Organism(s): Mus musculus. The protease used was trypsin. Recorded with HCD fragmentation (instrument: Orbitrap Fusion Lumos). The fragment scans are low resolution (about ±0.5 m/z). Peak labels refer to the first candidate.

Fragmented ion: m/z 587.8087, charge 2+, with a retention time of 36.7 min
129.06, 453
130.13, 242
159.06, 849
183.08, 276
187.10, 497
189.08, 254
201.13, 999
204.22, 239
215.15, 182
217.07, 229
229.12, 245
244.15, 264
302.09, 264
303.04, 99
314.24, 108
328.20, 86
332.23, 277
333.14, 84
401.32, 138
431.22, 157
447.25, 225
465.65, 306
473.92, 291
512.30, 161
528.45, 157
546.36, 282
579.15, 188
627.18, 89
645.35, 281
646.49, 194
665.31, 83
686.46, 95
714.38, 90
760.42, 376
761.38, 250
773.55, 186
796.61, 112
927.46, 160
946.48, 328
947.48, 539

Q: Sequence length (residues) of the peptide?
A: Peptide length = 10 residues.

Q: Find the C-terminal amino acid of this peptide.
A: That is lysine (K).

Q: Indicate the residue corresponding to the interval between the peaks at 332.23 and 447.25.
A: The separation is 115.02, consistent with aspartate (D) at residue mass 115.03.

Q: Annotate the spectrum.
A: [(129.06, "y1-H2O"), (159.06, "imm W"), (187.10, "y2-NH3"), (201.13, "a2"), (204.22, "y2"), (229.12, "b2"), (314.24, "y3-H2O"), (332.23, "y3"), (447.25, "y4"), (473.92, "y8²⁺"), (512.30, "b4-H2O"), (546.36, "y5"), (645.35, "y6"), (760.42, "y7"), (946.48, "y8")]

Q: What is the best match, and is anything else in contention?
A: {"EVWDVVDKGK": "99%"}

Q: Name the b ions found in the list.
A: b2.

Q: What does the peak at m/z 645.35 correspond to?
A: That peak, m/z 645.35, is y6: the last 6 residues (VVDKGK), charge 1+.

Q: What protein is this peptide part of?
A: Rab-like protein 6 (Rabl6, Q5U3K5), residues 97 to 106.